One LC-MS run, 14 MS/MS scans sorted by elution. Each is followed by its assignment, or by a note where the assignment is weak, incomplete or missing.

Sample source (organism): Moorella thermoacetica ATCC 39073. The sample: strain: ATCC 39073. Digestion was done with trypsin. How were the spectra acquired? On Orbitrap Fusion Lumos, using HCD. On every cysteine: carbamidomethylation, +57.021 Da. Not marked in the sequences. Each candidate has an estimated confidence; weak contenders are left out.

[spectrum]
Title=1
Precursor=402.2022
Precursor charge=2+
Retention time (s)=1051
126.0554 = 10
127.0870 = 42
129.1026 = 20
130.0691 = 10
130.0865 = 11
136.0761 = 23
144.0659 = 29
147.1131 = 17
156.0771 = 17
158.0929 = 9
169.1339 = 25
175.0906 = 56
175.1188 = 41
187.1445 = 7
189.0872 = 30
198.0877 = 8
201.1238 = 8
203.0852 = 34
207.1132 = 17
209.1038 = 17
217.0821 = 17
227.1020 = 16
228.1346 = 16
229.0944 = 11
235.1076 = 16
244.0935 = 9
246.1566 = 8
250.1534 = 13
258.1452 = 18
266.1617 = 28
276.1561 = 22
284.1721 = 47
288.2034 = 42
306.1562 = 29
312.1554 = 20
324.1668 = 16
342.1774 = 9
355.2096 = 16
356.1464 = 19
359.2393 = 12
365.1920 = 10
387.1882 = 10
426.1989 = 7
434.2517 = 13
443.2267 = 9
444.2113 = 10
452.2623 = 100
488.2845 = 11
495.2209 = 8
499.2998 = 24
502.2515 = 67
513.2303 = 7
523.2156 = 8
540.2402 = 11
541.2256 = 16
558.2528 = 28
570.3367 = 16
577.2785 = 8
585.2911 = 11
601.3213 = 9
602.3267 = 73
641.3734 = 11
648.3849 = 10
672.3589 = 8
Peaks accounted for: y1 +K 147.11, y2 +E 276.16, y4 +PE 502.25, y5 +V 601.32, y6 +A 672.36, b2 +MA 203.09, y1-18 129.10, y1-17 130.09, y2-18 258.15, y3-18 387.19, a2 175.09
Suggested sequence: MAVPEEK, very strong
Bonds covered: 5 of 6
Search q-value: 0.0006

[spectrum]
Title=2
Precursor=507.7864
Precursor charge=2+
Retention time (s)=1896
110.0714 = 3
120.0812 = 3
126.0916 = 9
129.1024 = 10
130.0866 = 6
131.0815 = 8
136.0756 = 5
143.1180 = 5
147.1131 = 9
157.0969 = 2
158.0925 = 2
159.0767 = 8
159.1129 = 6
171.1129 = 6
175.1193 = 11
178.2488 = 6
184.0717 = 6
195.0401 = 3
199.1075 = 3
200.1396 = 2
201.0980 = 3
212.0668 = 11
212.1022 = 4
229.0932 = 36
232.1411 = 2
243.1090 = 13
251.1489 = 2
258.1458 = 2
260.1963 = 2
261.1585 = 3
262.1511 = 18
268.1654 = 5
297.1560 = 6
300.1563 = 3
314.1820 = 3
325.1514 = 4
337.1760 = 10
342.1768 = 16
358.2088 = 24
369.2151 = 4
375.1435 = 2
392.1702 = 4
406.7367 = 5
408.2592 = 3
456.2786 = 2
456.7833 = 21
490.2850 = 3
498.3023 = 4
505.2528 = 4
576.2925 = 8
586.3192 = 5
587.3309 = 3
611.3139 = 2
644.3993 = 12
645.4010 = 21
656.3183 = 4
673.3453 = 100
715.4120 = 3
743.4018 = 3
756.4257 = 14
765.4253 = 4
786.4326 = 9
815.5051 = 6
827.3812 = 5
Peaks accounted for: y1 +K 147.11, y2 +N 261.16, y3 +P 358.21, y5 +EV 586.32, y7 +GI 756.43, b2 +SA 159.08, b3 +V 258.15, y1-18 129.10, y1-17 130.09, b4-18 297.16, a2 131.08
Suggested sequence: SAVGIEVPNK picked at isotope +1, very strong
Bonds covered: 6 of 9
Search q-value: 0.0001

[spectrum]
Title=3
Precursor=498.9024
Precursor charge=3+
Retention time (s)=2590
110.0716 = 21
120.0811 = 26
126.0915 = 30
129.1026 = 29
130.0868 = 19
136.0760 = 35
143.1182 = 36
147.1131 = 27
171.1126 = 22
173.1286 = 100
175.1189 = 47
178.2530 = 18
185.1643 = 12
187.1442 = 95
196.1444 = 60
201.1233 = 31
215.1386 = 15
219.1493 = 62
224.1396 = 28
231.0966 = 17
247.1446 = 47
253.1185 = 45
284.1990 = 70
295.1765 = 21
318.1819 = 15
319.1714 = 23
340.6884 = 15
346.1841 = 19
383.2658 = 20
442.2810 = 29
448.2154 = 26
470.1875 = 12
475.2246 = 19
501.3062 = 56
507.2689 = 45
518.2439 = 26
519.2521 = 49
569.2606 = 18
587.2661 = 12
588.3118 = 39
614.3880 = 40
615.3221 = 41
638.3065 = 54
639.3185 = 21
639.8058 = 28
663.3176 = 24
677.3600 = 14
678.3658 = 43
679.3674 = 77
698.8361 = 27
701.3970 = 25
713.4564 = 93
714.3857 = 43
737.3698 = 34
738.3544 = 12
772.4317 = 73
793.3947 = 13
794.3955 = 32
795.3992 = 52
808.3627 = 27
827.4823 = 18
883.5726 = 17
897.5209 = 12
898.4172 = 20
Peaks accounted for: y1 +R 175.12, y3 +GS 319.17, y4 +E 448.22, y5 +A 519.25, y8 +ASM 808.36, b2 +ET 231.10, b5 +EQV 587.27, b4-18 470.19, b5-18 569.26
Suggested sequence: ETEQVVASMAEGSR picked at isotope +1, strong
Bonds covered: 7 of 13
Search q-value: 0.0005

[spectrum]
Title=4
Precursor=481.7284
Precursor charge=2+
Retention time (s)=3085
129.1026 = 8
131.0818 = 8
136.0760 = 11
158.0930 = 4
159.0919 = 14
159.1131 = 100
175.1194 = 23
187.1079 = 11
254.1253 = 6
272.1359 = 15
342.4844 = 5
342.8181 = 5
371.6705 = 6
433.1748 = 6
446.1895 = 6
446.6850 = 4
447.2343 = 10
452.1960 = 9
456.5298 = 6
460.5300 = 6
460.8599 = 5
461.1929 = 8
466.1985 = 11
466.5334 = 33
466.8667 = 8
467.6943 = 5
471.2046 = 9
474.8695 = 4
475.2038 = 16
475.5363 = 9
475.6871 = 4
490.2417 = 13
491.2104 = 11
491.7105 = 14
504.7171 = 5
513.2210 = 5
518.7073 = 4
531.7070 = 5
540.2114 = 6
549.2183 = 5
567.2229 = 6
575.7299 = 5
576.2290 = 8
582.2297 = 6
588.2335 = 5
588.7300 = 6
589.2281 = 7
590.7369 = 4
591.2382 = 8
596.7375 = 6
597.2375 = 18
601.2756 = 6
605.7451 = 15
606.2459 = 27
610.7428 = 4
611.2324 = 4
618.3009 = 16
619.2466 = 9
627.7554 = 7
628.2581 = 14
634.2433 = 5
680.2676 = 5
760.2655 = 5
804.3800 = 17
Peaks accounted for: y1 +R 175.12, y3 +WE 490.24, y4 +Q 618.30, y5 +W 804.38, y1-17 158.09, y4-17 601.28, a2 131.08, W immonium 159.09
Suggested sequence: SAWQWER, strong
Bonds covered: 4 of 6
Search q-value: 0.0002

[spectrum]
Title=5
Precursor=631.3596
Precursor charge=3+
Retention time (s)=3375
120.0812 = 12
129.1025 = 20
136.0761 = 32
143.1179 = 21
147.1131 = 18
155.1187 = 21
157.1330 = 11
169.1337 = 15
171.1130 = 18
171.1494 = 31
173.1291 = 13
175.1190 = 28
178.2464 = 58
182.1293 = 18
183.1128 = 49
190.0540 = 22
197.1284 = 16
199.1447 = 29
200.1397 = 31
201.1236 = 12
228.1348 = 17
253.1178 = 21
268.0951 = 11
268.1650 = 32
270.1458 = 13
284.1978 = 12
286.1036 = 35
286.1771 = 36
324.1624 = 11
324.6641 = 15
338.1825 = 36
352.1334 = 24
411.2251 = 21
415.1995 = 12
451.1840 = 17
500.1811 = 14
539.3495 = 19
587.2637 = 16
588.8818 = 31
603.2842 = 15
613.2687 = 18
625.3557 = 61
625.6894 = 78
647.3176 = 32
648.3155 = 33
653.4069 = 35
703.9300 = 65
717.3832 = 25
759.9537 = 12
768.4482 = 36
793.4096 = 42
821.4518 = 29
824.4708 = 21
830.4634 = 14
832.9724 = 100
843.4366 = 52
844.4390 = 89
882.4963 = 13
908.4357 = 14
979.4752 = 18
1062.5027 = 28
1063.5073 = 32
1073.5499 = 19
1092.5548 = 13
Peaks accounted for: y1 +R 175.12, y9^2 539.35, y10^2 +V 588.88, y11^2 +E 653.41, y12^2 +T 703.93, y13^2 +E 768.45, y14^2 +E 832.97, y15^2 +V 882.50, b2 +QV 228.13, b5 +EET 587.26, a2 200.14, precursor-18^3 625.36, precursor-17^3 625.69
Suggested sequence: QVEETEVVQPLRPVLR, very strong
Bonds covered: 8 of 15
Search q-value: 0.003

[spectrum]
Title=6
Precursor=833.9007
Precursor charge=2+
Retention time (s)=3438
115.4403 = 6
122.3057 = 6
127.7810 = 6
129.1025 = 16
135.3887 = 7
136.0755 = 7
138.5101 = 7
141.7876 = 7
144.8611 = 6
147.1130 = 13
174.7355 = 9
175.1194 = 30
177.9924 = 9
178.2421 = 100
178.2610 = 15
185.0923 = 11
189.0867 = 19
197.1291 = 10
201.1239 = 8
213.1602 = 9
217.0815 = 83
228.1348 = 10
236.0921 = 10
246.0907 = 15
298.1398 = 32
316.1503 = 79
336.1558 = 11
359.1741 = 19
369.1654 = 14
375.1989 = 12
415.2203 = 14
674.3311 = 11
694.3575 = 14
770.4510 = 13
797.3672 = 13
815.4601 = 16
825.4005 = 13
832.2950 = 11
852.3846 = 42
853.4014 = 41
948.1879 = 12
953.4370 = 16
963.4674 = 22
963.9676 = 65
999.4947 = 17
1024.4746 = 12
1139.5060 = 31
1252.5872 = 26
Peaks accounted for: y1 +K 147.11, y3 +NN 375.20, y6 +FTA 694.36, y9 +SGN(+0.98) 953.44, y10 +A 1024.47, y11 +D 1139.51, y12 +I 1252.59, b2 +SE 217.08, b3 +V 316.15, b4 +V 415.22, y1-18 129.10, b3-18 298.14, a2 189.09, precursor-17^2 825.40
Suggested sequence: SEVVIDASGN(+0.98)FTANNK, strong
Bonds covered: 9 of 15
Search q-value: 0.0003

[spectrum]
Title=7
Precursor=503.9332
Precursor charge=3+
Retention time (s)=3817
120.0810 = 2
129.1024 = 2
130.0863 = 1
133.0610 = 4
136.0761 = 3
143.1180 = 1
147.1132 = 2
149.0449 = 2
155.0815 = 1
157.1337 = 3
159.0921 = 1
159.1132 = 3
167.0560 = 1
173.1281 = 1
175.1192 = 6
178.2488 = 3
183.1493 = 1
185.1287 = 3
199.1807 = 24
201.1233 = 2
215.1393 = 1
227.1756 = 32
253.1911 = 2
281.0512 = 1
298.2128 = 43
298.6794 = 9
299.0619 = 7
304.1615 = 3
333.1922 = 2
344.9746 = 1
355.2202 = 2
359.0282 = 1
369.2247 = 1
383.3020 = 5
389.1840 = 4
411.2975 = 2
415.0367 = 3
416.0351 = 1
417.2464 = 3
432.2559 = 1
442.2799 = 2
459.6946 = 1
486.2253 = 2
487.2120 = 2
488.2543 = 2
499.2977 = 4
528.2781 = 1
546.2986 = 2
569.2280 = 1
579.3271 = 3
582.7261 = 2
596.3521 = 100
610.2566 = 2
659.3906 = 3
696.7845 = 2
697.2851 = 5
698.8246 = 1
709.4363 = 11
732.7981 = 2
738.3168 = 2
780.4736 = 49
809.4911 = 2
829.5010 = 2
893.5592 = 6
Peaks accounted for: y1 +K 147.11, y3 +WV 432.26, y4 +N 546.30, y5 +L 659.39, y7 +GL 829.50, b6 610.26, b8 +AG 738.32, y1-18 129.10, y1-17 130.09, W immonium 159.09
Suggested sequence: SAHADQAGLLNWVK, strong
Bonds covered: 7 of 13
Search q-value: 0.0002

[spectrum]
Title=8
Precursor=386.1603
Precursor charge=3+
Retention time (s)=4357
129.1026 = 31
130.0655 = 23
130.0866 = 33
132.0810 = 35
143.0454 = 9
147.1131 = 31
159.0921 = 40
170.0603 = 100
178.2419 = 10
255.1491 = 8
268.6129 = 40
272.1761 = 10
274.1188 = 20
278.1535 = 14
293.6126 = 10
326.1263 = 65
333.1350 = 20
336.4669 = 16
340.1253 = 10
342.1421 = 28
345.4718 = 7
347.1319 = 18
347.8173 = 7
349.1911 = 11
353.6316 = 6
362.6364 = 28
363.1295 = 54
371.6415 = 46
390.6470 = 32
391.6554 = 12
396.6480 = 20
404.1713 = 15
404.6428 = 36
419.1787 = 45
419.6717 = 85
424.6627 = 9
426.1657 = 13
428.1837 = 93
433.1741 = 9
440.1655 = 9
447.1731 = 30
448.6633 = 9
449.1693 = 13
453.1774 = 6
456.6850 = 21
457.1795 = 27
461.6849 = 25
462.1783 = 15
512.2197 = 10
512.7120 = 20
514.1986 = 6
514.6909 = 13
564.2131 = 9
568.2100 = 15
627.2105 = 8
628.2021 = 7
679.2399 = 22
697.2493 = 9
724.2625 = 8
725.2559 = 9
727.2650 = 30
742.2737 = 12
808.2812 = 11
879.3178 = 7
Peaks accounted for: y1 +K 147.11, y2 +M 278.15, y3 +A 349.19, y6 +PE(+37.95)E 742.27, y6^2 371.64, y7^2 +L 428.18, y8^3 +W 347.82, b5 679.24, b6 +E 808.28, b7 +A 879.32, y1-18 129.10, y1-17 130.09, y5-18 627.21, y5-17 628.20, y6-18 724.26, y6-17 725.26, y6-18^2 362.64, y6-17^2 363.13, y7-18^2 419.18, y7-17^2 419.67, y8-18^2 512.22, y8-17^2 512.71, a2 274.12, internal-WLPE(+37.95) 564.21, W immonium 159.09
Suggested sequence: DWLPEEAMK with a calcium ion in place of two protons (+37.947 Da); the site is not settled, strong
From protein: D-xylose-binding periplasmic protein (Moth_2022, Q2RGX1)

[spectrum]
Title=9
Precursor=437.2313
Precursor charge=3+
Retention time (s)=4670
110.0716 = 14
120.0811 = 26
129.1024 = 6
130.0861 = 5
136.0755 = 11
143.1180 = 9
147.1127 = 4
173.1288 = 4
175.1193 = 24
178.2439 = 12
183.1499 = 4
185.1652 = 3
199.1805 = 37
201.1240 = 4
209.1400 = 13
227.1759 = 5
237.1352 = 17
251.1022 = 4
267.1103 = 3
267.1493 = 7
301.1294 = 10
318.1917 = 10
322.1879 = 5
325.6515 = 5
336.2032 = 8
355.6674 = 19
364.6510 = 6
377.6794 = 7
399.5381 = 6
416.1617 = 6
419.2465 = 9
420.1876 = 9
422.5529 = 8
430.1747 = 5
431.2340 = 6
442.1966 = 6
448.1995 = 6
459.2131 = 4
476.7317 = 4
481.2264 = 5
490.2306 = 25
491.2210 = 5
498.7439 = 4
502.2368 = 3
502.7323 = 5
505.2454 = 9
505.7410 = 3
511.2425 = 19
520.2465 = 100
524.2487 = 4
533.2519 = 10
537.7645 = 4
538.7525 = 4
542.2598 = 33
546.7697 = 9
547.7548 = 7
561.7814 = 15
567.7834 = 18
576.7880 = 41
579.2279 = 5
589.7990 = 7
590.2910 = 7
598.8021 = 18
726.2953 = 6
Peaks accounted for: y1 +R 175.12, y4 +QAG 431.23, y9^2 498.74, y10^2 +S 542.26, y11^2 +I 598.80, y11^3 399.54, b2 +II 227.18, y9-17^2 490.23, y10-18^2 533.25, y11-18^2 589.80, y11-17^2 590.29, a2 199.18
Suggested sequence: IISLETALQAGR + a calcium ion in place of two protons (+37.947 Da) (site open), strong

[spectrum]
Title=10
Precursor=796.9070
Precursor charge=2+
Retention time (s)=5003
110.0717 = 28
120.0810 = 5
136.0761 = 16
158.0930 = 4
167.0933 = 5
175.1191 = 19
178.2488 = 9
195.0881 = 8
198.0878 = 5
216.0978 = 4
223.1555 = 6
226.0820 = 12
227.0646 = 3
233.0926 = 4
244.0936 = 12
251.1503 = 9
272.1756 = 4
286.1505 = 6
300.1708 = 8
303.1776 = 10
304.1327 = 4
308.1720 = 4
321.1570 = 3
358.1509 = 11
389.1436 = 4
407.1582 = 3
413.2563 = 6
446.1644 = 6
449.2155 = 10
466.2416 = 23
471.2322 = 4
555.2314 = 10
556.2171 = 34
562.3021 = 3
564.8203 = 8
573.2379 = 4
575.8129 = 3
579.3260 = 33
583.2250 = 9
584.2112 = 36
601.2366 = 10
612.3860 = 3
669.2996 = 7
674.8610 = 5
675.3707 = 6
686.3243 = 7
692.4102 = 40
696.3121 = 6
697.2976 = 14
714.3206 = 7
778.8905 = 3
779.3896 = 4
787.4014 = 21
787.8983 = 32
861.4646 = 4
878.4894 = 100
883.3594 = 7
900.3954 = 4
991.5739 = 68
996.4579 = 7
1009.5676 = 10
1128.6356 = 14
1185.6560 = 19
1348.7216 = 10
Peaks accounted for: y1 +R 175.12, y3 +GA 303.18, y4 +Y 466.24, y5 +I 579.33, y6 +I 692.41, y7 +W 878.49, y8 +L 991.57, y9 +H 1128.64, y9^2 564.82, y10 +G 1185.66, y11 +Y 1348.72, y11^2 674.86, b2 +QD 244.09, b3 +Y 407.16, b5 +GH 601.24, b6 +L 714.32, b7 +W 900.40, y1-17 158.09, y3-17 286.15, y4-17 449.22, y5-17 562.30, y7-17 861.46, b2-18 226.08, b2-17 227.06, b3-18 389.14, b4-18 446.16, b5-18 583.23, b5-17 584.21, b6-18 696.31, b6-17 697.30, b8-17 996.46, a2 216.10, a6 686.32, precursor-18^2 787.40, precursor-17^2 787.90, internal-GH-28 167.09, internal-GH 195.09, internal-HL-28 223.16, internal-HL 251.15, internal-LW-28 272.18, internal-LW 300.17, internal-GHL 308.17, internal-YGH 358.15, internal-LWI 413.26, internal-YGHL 471.23, H immonium 110.07, Y immonium 136.08
Suggested sequence: QDYGHLWIIYGAR picked at isotope +1, very strong
Bonds covered: 10 of 12
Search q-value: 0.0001
From protein: Oxidoreductase FAD/NAD(P)-binding protein (Moth_0816, Q2RKA6)

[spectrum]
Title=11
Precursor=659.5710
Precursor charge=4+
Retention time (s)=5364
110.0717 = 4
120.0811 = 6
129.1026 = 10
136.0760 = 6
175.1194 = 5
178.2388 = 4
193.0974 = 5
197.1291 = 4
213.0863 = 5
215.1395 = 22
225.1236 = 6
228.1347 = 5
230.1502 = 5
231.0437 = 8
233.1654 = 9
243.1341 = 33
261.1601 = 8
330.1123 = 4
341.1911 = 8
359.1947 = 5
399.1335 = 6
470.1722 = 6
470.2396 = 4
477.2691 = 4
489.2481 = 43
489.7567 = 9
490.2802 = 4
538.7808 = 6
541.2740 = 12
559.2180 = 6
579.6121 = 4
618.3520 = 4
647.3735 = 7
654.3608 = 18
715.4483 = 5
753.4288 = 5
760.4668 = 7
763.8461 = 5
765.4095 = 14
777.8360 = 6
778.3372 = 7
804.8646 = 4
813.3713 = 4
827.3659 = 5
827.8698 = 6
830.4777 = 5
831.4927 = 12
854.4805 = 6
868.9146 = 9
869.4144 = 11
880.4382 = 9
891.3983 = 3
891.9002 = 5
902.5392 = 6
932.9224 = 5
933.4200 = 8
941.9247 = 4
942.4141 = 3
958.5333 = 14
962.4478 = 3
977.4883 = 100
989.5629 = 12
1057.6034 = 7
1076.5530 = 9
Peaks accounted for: y3 +HGK 341.19, y4 +E 470.24, y5 +A 541.27, y6 +L 654.36, y7 +V 753.43, y8 +T 854.48, y13^2 763.85, y15^2 +PL 868.91, y15^3 579.61, y16^2 +E 933.42, b2 +TK 230.15, b3 +E 359.19, b14^2 777.84, b15^2 +V 827.37, b16^2 +Q 891.40, b17^2 +T 941.92, y1-18 129.10, b10-18^2 489.76, b17-18^2 932.92, H immonium 110.07, Y immonium 136.08, b14^2 13C 778.34, b15^2 13C 827.87, y15^2 13C 869.41, b16^2 13C 891.90
Suggested sequence: TKEPGSLGEPLYEDVQTVLAEHGK plus a calcium ion in place of two protons (+37.947 Da), site not determined, strong
From protein: Pyruvate:ferredoxin oxidoreductase (Moth_0064, Q2RMD6)

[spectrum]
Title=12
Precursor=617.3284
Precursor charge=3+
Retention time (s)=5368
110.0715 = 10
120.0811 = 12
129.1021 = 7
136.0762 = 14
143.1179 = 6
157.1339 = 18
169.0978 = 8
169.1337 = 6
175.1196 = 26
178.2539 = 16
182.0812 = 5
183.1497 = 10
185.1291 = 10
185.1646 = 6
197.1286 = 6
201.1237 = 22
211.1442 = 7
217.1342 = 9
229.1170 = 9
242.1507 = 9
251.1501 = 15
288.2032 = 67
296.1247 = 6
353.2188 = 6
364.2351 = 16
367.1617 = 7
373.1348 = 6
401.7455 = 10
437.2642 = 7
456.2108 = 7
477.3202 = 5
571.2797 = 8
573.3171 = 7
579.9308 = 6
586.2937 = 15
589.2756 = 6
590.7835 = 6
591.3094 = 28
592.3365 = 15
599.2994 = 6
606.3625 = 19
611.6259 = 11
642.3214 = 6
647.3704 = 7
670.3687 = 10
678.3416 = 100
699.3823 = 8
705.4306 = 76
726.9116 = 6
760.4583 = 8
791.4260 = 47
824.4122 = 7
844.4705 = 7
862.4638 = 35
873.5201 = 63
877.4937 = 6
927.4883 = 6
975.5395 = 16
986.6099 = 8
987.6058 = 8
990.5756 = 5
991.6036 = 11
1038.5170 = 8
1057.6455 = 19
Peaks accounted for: y6 586.29, y7 +L 699.38, y9 +DL 927.49, b2 +PV 197.13, b8 824.41, b10 +VD 1038.52, y1-18 129.10, a2 169.13, H immonium 110.07
Suggested sequence: PVNVDELGVDLLSASGHK, moderate

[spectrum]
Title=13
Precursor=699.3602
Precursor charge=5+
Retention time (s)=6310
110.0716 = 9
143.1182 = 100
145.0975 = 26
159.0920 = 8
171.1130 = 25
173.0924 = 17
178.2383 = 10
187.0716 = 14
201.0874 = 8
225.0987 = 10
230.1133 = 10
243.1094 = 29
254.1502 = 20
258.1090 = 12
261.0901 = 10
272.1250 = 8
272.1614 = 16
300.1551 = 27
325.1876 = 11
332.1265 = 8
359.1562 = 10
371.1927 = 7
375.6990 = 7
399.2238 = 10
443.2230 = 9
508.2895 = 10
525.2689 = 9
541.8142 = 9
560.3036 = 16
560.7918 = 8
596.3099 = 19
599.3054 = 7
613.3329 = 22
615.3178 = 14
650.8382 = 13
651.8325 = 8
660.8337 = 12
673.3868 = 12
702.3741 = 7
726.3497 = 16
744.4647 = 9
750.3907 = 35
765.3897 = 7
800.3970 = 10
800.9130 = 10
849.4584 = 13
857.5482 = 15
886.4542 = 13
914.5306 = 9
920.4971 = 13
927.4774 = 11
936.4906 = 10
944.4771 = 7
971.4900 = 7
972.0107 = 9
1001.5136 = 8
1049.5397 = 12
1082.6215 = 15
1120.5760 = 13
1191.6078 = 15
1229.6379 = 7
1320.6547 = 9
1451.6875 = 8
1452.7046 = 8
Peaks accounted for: y2 +HS 243.11, y4 +SI 443.22, y6 +GL 613.33, y7 +H 750.39, y7^2 375.70, y8 +V 849.46, y9 +A 920.50, y10 +E 1049.54, y10^2 525.27, y11 +A 1120.58, y11^2 560.79, y12 +A 1191.61, y12^2 596.31, y13 +E 1320.65, y13^2 660.83, y14 +M 1451.69, y14^2 726.35, b2 +GI 171.11, b3 +T 272.16, y2-18 225.10, y13-18^2 651.83, b3-18 254.15, b4-18 325.19, a2 143.12, internal-TA-28 145.10, internal-TA 173.09, internal-GE 187.07, internal-EA 201.09, internal-TAG 230.11, internal-AGE 258.11, internal-ME 261.09, internal-EAA 272.13, internal-GEL 300.16, internal-MEA 332.13, internal-TAGE 359.16, internal-AGEL 371.19, internal-PTLS 399.22, internal-PTLSEA 599.31, H immonium 110.07
Suggested sequence: GITAGELAATIHAHPTLSEAVMEAAEAVHGLSIHS picked at isotope +1, strong
Bonds covered: 13 of 34
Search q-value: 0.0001

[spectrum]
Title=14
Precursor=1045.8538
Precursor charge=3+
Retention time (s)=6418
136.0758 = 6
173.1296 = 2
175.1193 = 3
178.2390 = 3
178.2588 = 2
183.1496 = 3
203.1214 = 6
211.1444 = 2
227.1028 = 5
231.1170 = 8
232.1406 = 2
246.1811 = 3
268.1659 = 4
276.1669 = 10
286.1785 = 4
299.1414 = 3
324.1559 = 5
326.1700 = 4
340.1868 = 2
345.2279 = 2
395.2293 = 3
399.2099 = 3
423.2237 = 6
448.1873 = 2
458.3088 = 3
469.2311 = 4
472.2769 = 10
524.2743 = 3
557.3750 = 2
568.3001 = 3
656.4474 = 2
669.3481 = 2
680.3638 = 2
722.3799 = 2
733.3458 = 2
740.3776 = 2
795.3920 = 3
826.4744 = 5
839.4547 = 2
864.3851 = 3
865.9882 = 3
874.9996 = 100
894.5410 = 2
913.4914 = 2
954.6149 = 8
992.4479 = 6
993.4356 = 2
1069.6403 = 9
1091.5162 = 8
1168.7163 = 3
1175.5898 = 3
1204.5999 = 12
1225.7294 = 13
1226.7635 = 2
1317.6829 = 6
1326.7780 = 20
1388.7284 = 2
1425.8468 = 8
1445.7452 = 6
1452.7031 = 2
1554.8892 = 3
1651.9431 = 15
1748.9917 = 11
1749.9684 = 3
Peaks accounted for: y2 +VK 246.18, y4 +PE 472.28, y8 913.49, y10 +N(+0.98)F 1175.59, y12 +NY 1452.70, b3 +ALT 286.18, b3-18 268.17, b4-18 399.21, Y immonium 136.08
Suggested sequence: ALTMVPLEEVTAVEEANYN(+0.98)FAEQLPEVK, weak / ALTMVPLEEVTAVEEAN(+0.98)YNFAEQLPEVK, very weak